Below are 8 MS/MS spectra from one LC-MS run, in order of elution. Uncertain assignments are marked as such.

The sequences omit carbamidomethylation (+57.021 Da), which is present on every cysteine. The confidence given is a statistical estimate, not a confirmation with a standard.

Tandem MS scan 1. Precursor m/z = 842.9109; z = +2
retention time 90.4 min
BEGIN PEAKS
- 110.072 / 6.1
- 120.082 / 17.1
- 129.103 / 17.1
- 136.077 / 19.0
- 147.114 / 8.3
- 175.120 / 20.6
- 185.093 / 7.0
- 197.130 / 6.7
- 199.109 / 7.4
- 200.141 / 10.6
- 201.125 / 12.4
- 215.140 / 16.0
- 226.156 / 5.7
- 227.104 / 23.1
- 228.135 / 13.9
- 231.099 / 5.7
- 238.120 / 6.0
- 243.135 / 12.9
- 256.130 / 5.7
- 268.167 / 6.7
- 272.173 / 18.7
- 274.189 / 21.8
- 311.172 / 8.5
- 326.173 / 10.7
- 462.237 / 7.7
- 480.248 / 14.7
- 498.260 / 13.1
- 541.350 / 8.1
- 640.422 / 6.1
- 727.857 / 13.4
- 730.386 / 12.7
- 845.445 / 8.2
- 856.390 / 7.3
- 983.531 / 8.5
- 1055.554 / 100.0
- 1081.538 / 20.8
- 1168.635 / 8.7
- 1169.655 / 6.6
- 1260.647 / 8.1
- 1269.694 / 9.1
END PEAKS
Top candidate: DLPEFPKYEYEPR with an M+2 precursor (secure, 99%)
Formula: C79H111N17O24
Backbone bonds with an ion: 6 of 12
Protein's organism: Candida albicans
Precursor neutral mass: 1683.807 Da (M+2 peak)
Fragment annotation:
BEGIN PEAKS
- 110.072 / 6.1 unassigned
- 120.082 / 17.1 Imm-F
- 129.103 / 17.1 unassigned
- 136.077 / 19.0 Imm-Y
- 147.114 / 8.3 unassigned
- 175.120 / 20.6 y1
- 185.093 / 7.0 unassigned
- 197.130 / 6.7 unassigned
- 199.109 / 7.4 unassigned
- 200.141 / 10.6 unassigned
- 201.125 / 12.4 a2
- 215.140 / 16.0 unassigned
- 226.156 / 5.7 unassigned
- 227.104 / 23.1 unassigned
- 228.135 / 13.9 unassigned
- 231.099 / 5.7 unassigned
- 238.120 / 6.0 unassigned
- 243.135 / 12.9 unassigned
- 256.130 / 5.7 unassigned
- 268.167 / 6.7 unassigned
- 272.173 / 18.7 y2
- 274.189 / 21.8 unassigned
- 311.172 / 8.5 unassigned
- 326.173 / 10.7 b3
- 462.237 / 7.7 unassigned
- 480.248 / 14.7 unassigned
- 498.260 / 13.1 unassigned
- 541.350 / 8.1 unassigned
- 640.422 / 6.1 unassigned
- 727.857 / 13.4 y11++
- 730.386 / 12.7 unassigned
- 845.445 / 8.2 unassigned
- 856.390 / 7.3 y6
- 983.531 / 8.5 unassigned
- 1055.554 / 100.0 unassigned
- 1081.538 / 20.8 y8
- 1168.635 / 8.7 unassigned
- 1169.655 / 6.6 unassigned
- 1260.647 / 8.1 unassigned
- 1269.694 / 9.1 unassigned
END PEAKS

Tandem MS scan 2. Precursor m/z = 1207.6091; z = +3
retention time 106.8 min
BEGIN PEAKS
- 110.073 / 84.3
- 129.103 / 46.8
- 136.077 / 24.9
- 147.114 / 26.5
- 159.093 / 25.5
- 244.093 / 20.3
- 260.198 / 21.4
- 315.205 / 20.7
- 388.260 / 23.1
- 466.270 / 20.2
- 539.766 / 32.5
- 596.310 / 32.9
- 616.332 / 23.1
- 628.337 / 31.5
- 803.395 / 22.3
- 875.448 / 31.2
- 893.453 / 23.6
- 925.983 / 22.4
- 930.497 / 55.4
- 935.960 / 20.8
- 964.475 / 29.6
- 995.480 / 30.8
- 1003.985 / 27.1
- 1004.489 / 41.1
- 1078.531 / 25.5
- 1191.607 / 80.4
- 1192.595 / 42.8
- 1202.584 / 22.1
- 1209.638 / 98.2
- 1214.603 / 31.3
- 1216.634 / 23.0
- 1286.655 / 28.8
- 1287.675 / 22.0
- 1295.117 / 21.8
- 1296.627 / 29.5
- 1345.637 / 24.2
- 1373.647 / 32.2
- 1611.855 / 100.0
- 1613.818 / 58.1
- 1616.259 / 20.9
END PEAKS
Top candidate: KGHGHVNYANIPSVMYTHPEVAWVGLN(+0.98)EEQLK with an M+2 precursor (favoured, 75%) / KGHGHVNYANIPSVMYTHPEVAWVGLNEEQLK with an M+3 precursor (outside chance, 15%)
The extra dalton could be deamidation or an isotope peak.
Protein's organism: Candida albicans
Precursor neutral mass: 3619.805 Da (M+2 peak)
Fragment annotation for the leading candidate:
BEGIN PEAKS
- 110.073 / 84.3 Imm-H
- 129.103 / 46.8 y1-H2O
- 136.077 / 24.9 Imm-Y
- 147.114 / 26.5 y1
- 159.093 / 25.5 Imm-W
- 244.093 / 20.3 unassigned
- 260.198 / 21.4 y2
- 315.205 / 20.7 unassigned
- 388.260 / 23.1 y3
- 466.270 / 20.2 unassigned
- 539.766 / 32.5 b10++
- 596.310 / 32.9 b11++
- 616.332 / 23.1 b6
- 628.337 / 31.5 y5-H2O
- 803.395 / 22.3 b15++
- 875.448 / 31.2 y15++
- 893.453 / 23.6 b8
- 925.983 / 22.4 y16++
- 930.497 / 55.4 unassigned
- 935.960 / 20.8 unassigned
- 964.475 / 29.6 b9
- 995.480 / 30.8 b18-NH3++
- 1003.985 / 27.1 b18++
- 1004.489 / 41.1 b18++ M+1
- 1078.531 / 25.5 b10
- 1191.607 / 80.4 b11
- 1192.595 / 42.8 unassigned
- 1202.584 / 22.1 unassigned
- 1209.638 / 98.2 unassigned
- 1214.603 / 31.3 y21++
- 1216.634 / 23.0 y10
- 1286.655 / 28.8 unassigned
- 1287.675 / 22.0 y11
- 1295.117 / 21.8 b23++
- 1296.627 / 29.5 unassigned
- 1345.637 / 24.2 unassigned
- 1373.647 / 32.2 unassigned
- 1611.855 / 100.0 unassigned
- 1613.818 / 58.1 unassigned
- 1616.259 / 20.9 b29++
END PEAKS

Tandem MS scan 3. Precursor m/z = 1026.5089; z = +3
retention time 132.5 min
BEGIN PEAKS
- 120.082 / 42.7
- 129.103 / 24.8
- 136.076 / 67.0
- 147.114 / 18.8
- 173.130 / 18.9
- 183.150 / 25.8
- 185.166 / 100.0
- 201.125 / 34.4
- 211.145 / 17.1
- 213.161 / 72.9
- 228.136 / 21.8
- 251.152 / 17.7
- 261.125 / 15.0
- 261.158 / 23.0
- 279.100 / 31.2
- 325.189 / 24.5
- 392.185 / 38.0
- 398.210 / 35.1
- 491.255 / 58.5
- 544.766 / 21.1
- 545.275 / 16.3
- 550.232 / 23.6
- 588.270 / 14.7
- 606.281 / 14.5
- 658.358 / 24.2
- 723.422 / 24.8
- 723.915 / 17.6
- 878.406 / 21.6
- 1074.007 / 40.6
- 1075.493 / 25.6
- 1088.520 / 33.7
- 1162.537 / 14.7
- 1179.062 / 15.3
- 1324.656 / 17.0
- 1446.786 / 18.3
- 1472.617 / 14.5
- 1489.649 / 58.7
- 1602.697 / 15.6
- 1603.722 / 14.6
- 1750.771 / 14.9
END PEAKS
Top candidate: VIYDINPLPTAQFLPDDHFTQVCENK with an M+3 precursor (probable, 85%) / VIYDIN(+0.98)PLPTAQFLPDDHFTQVCENK with an M+2 precursor (outside chance, 5%)
The extra dalton could be deamidation or an isotope peak.
Formula: C139H208N34O43S
Backbone bonds with an ion: 10 of 25
Protein's organism: Candida albicans
Precursor neutral mass: 3076.505 Da (M+3 peak)
Fragment annotation for the leading candidate:
BEGIN PEAKS
- 120.082 / 42.7 Imm-F
- 129.103 / 24.8 y1-H2O
- 136.076 / 67.0 Imm-Y
- 147.114 / 18.8 y1
- 173.130 / 18.9 unassigned
- 183.150 / 25.8 internal PL-CO
- 185.166 / 100.0 a2
- 201.125 / 34.4 unassigned
- 211.145 / 17.1 internal PL
- 213.161 / 72.9 b2
- 228.136 / 21.8 internal IN
- 251.152 / 17.7 unassigned
- 261.125 / 15.0 unassigned
- 261.158 / 23.0 y2
- 279.100 / 31.2 internal YD
- 325.189 / 24.5 internal INP
- 392.185 / 38.0 internal IYD
- 398.210 / 35.1 unassigned
- 491.255 / 58.5 b4
- 544.766 / 21.1 unassigned
- 545.275 / 16.3 internal PTAQF
- 550.232 / 23.6 y4
- 588.270 / 14.7 unassigned
- 606.281 / 14.5 unassigned
- 658.358 / 24.2 internal PTAQFL
- 723.422 / 24.8 unassigned
- 723.915 / 17.6 unassigned
- 878.406 / 21.6 y7
- 1074.007 / 40.6 y18++
- 1075.493 / 25.6 unassigned
- 1088.520 / 33.7 unassigned
- 1162.537 / 14.7 y9
- 1179.062 / 15.3 y20++
- 1324.656 / 17.0 unassigned
- 1446.786 / 18.3 unassigned
- 1472.617 / 14.5 y12-NH3
- 1489.649 / 58.7 y12
- 1602.697 / 15.6 unassigned
- 1603.722 / 14.6 unassigned
- 1750.771 / 14.9 unassigned
END PEAKS

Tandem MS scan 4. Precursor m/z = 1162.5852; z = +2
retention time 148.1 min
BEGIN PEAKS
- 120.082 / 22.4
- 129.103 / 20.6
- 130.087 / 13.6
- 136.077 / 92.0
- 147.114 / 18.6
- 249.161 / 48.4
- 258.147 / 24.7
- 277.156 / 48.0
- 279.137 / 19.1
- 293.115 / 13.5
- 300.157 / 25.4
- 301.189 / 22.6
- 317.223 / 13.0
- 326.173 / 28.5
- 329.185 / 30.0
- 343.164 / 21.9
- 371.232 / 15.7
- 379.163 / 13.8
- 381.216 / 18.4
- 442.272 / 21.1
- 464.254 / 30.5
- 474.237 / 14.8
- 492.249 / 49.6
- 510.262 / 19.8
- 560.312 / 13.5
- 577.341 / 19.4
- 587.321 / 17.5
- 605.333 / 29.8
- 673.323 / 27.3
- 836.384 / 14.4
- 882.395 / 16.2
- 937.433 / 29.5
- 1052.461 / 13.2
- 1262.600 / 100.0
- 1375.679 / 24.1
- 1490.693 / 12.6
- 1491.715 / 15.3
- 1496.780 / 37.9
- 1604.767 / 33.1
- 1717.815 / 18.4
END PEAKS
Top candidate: IYASGLINDLPLDTYYEYAK with an M+2 precursor (secure, 99%)
Formula: C109H160N22O34
Backbone bonds with an ion: 13 of 19
Protein's organism: Candida albicans
Precursor neutral mass: 2323.156 Da (M+2 peak)
Fragment annotation:
BEGIN PEAKS
- 120.082 / 22.4 unassigned
- 129.103 / 20.6 y1-H2O
- 130.087 / 13.6 y1-NH3
- 136.077 / 92.0 Imm-Y
- 147.114 / 18.6 y1
- 249.161 / 48.4 a2
- 258.147 / 24.7 internal SGL
- 277.156 / 48.0 b2
- 279.137 / 19.1 unassigned
- 293.115 / 13.5 internal YE
- 300.157 / 25.4 unassigned
- 301.189 / 22.6 unassigned
- 317.223 / 13.0 unassigned
- 326.173 / 28.5 internal DLP
- 329.185 / 30.0 internal ASGL
- 343.164 / 21.9 internal IND
- 371.232 / 15.7 internal SGLI
- 379.163 / 13.8 internal YASG
- 381.216 / 18.4 y3
- 442.272 / 21.1 unassigned
- 464.254 / 30.5 a5
- 474.237 / 14.8 b5-H2O
- 492.249 / 49.6 b5
- 510.262 / 19.8 y4
- 560.312 / 13.5 unassigned
- 577.341 / 19.4 a6
- 587.321 / 17.5 b6-H2O
- 605.333 / 29.8 b6
- 673.323 / 27.3 y5
- 836.384 / 14.4 y6
- 882.395 / 16.2 unassigned
- 937.433 / 29.5 y7
- 1052.461 / 13.2 y8
- 1262.600 / 100.0 y10
- 1375.679 / 24.1 y11
- 1490.693 / 12.6 unassigned
- 1491.715 / 15.3 unassigned
- 1496.780 / 37.9 unassigned
- 1604.767 / 33.1 y13
- 1717.815 / 18.4 unassigned
END PEAKS

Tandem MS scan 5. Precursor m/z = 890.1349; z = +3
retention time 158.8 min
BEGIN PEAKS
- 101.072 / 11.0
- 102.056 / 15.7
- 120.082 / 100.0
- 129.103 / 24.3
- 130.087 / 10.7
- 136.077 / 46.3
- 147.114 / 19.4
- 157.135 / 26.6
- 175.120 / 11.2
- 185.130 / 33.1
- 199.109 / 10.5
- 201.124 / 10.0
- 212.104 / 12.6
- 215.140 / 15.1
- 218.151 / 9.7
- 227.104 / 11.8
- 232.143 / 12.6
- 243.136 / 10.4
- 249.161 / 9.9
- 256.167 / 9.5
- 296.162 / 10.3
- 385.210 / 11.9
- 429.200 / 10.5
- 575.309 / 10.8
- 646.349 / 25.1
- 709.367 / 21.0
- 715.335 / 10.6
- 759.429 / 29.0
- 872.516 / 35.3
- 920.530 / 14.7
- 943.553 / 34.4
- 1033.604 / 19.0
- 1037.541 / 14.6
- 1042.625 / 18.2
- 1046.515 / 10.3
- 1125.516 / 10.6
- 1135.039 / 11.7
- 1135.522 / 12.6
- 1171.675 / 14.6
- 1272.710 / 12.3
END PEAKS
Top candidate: EIAALVGSLLSGDSSQTSQLSNYLGR with an M+2 precursor (uncertain, 60%)
Precursor neutral mass: 2667.383 Da (M+2 peak)
Fragment annotation:
BEGIN PEAKS
- 101.072 / 11.0 Imm-Q
- 102.056 / 15.7 a1
- 120.082 / 100.0 unassigned
- 129.103 / 24.3 unassigned
- 130.087 / 10.7 unassigned
- 136.077 / 46.3 Imm-Y
- 147.114 / 19.4 unassigned
- 157.135 / 26.6 unassigned
- 175.120 / 11.2 y1
- 185.130 / 33.1 unassigned
- 199.109 / 10.5 unassigned
- 201.124 / 10.0 unassigned
- 212.104 / 12.6 unassigned
- 215.140 / 15.1 a2
- 218.151 / 9.7 unassigned
- 227.104 / 11.8 unassigned
- 232.143 / 12.6 y2
- 243.136 / 10.4 b2
- 249.161 / 9.9 unassigned
- 256.167 / 9.5 internal IAA
- 296.162 / 10.3 b3-H2O
- 385.210 / 11.9 b4
- 429.200 / 10.5 unassigned
- 575.309 / 10.8 unassigned
- 646.349 / 25.1 unassigned
- 709.367 / 21.0 y6
- 715.335 / 10.6 unassigned
- 759.429 / 29.0 unassigned
- 872.516 / 35.3 unassigned
- 920.530 / 14.7 unassigned
- 943.553 / 34.4 unassigned
- 1033.604 / 19.0 unassigned
- 1037.541 / 14.6 y9
- 1042.625 / 18.2 unassigned
- 1046.515 / 10.3 unassigned
- 1125.516 / 10.6 unassigned
- 1135.039 / 11.7 unassigned
- 1135.522 / 12.6 unassigned
- 1171.675 / 14.6 unassigned
- 1272.710 / 12.3 unassigned
END PEAKS

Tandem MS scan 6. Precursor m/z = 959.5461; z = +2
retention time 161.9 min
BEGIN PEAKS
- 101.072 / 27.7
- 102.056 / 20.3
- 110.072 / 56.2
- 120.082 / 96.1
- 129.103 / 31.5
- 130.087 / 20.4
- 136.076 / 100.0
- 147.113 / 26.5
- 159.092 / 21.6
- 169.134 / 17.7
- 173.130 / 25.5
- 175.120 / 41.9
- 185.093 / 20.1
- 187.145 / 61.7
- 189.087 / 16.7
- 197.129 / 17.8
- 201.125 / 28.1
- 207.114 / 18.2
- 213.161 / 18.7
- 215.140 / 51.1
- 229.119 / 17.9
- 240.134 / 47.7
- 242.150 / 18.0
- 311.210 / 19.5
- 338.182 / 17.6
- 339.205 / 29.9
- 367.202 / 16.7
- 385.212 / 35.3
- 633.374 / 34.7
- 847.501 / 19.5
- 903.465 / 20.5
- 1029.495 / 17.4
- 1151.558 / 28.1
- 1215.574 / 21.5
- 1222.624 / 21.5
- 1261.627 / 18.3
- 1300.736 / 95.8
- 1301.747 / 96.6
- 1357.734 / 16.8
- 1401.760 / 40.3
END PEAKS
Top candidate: TLSTLTPDQLLTPFLTR with an M+1 precursor (probable, 90%)
Formula: C87H145N21O27
Backbone bonds with an ion: 6 of 16
Protein's organism: Candida albicans
Precursor neutral mass: 1917.078 Da (M+1 peak)
Fragment annotation:
BEGIN PEAKS
- 101.072 / 27.7 Imm-Q
- 102.056 / 20.3 unassigned
- 110.072 / 56.2 unassigned
- 120.082 / 96.1 Imm-F
- 129.103 / 31.5 unassigned
- 130.087 / 20.4 unassigned
- 136.076 / 100.0 unassigned
- 147.113 / 26.5 unassigned
- 159.092 / 21.6 unassigned
- 169.134 / 17.7 unassigned
- 173.130 / 25.5 unassigned
- 175.120 / 41.9 y1
- 185.093 / 20.1 unassigned
- 187.145 / 61.7 a2
- 189.087 / 16.7 unassigned
- 197.129 / 17.8 b2-H2O
- 201.125 / 28.1 unassigned
- 207.114 / 18.2 unassigned
- 213.161 / 18.7 unassigned
- 215.140 / 51.1 b2
- 229.119 / 17.9 unassigned
- 240.134 / 47.7 unassigned
- 242.150 / 18.0 unassigned
- 311.210 / 19.5 unassigned
- 338.182 / 17.6 unassigned
- 339.205 / 29.9 unassigned
- 367.202 / 16.7 unassigned
- 385.212 / 35.3 b4-H2O
- 633.374 / 34.7 y5
- 847.501 / 19.5 y7
- 903.465 / 20.5 unassigned
- 1029.495 / 17.4 unassigned
- 1151.558 / 28.1 unassigned
- 1215.574 / 21.5 unassigned
- 1222.624 / 21.5 unassigned
- 1261.627 / 18.3 unassigned
- 1300.736 / 95.8 y11
- 1301.747 / 96.6 y11 M+1
- 1357.734 / 16.8 unassigned
- 1401.760 / 40.3 y12
END PEAKS

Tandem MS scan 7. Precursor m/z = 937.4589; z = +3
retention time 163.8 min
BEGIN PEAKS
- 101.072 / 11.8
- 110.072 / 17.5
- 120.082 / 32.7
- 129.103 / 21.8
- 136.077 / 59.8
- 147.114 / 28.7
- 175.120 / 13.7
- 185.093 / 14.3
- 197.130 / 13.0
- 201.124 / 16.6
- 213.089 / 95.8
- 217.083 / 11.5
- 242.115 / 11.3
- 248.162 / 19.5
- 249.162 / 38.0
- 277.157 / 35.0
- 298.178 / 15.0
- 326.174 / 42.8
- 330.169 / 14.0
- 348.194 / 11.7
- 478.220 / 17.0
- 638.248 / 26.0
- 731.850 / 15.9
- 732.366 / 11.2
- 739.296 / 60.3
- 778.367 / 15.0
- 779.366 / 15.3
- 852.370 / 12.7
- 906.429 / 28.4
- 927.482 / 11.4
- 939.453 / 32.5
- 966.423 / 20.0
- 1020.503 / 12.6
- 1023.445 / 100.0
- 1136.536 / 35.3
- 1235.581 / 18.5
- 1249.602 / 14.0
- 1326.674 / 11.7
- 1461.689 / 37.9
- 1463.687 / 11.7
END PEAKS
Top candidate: IYATDDVQLTDLPDILGNITCDDTK with an M+1 precursor (secure, 99%)
Formula: C120H193N29O46S
Backbone bonds with an ion: 16 of 24
Protein's organism: Candida albicans
Precursor neutral mass: 2809.355 Da (M+1 peak)
Fragment annotation:
BEGIN PEAKS
- 101.072 / 11.8 Imm-Q
- 110.072 / 17.5 unassigned
- 120.082 / 32.7 unassigned
- 129.103 / 21.8 y1-H2O
- 136.077 / 59.8 Imm-Y
- 147.114 / 28.7 y1
- 175.120 / 13.7 unassigned
- 185.093 / 14.3 internal PD-CO
- 197.130 / 13.0 unassigned
- 201.124 / 16.6 unassigned
- 213.089 / 95.8 internal PD
- 217.083 / 11.5 internal TD
- 242.115 / 11.3 unassigned
- 248.162 / 19.5 y2
- 249.162 / 38.0 a2
- 277.157 / 35.0 b2
- 298.178 / 15.0 unassigned
- 326.174 / 42.8 internal DLP
- 330.169 / 14.0 internal LTD
- 348.194 / 11.7 b3
- 478.220 / 17.0 y4
- 638.248 / 26.0 y5
- 731.850 / 15.9 unassigned
- 732.366 / 11.2 unassigned
- 739.296 / 60.3 y6
- 778.367 / 15.0 b7
- 779.366 / 15.3 b7 M+1
- 852.370 / 12.7 y7
- 906.429 / 28.4 b8
- 927.482 / 11.4 unassigned
- 939.453 / 32.5 unassigned
- 966.423 / 20.0 y8
- 1020.503 / 12.6 unassigned
- 1023.445 / 100.0 y9
- 1136.536 / 35.3 y10
- 1235.581 / 18.5 b11
- 1249.602 / 14.0 y11
- 1326.674 / 11.7 unassigned
- 1461.689 / 37.9 y13
- 1463.687 / 11.7 unassigned
END PEAKS

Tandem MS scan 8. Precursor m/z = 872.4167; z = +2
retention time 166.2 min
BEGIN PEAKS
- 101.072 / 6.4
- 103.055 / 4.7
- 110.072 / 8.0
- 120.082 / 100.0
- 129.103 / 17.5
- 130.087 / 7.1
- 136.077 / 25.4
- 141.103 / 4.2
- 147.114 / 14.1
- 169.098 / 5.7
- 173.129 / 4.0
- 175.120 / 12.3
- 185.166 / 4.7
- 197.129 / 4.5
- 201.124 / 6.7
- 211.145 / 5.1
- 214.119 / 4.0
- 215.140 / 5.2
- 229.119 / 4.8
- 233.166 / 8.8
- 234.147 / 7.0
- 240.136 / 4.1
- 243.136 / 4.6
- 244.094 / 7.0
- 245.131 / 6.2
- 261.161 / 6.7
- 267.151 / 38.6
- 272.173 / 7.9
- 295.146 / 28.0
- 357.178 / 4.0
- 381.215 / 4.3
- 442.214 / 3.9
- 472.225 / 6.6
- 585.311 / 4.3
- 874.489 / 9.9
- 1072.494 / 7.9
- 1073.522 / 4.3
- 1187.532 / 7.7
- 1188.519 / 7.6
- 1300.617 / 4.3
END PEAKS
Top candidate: FFFLDGDIENYFSK with an M+2 precursor (secure, 99%)
Formula: C85H112N16O24
Backbone bonds with an ion: 7 of 13
Protein's organism: Candida albicans
Precursor neutral mass: 1742.819 Da (M+2 peak)
Fragment annotation:
BEGIN PEAKS
- 101.072 / 6.4 unassigned
- 103.055 / 4.7 unassigned
- 110.072 / 8.0 unassigned
- 120.082 / 100.0 Imm-F
- 129.103 / 17.5 y1-H2O
- 130.087 / 7.1 y1-NH3
- 136.077 / 25.4 Imm-Y
- 141.103 / 4.2 unassigned
- 147.114 / 14.1 y1
- 169.098 / 5.7 unassigned
- 173.129 / 4.0 unassigned
- 175.120 / 12.3 unassigned
- 185.166 / 4.7 unassigned
- 197.129 / 4.5 unassigned
- 201.124 / 6.7 internal LD-CO
- 211.145 / 5.1 unassigned
- 214.119 / 4.0 unassigned
- 215.140 / 5.2 internal IE-CO
- 229.119 / 4.8 internal LD
- 233.166 / 8.8 internal FL-CO
- 234.147 / 7.0 y2
- 240.136 / 4.1 unassigned
- 243.136 / 4.6 internal IE
- 244.094 / 7.0 internal EN
- 245.131 / 6.2 unassigned
- 261.161 / 6.7 internal FL
- 267.151 / 38.6 a2
- 272.173 / 7.9 unassigned
- 295.146 / 28.0 b2
- 357.178 / 4.0 internal IEN
- 381.215 / 4.3 y3
- 442.214 / 3.9 b3
- 472.225 / 6.6 unassigned
- 585.311 / 4.3 unassigned
- 874.489 / 9.9 unassigned
- 1072.494 / 7.9 y9
- 1073.522 / 4.3 unassigned
- 1187.532 / 7.7 y10
- 1188.519 / 7.6 unassigned
- 1300.617 / 4.3 y11
END PEAKS

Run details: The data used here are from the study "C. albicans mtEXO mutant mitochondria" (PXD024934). The sample analysed here came from Candida albicans. Sample conditions: material: isolated mitochondria; extract: FASP trypsin digest. The sample was digested using trypsin. Spectra were acquired by HCD fragmentation; the instrument was LTQ Orbitrap Elite.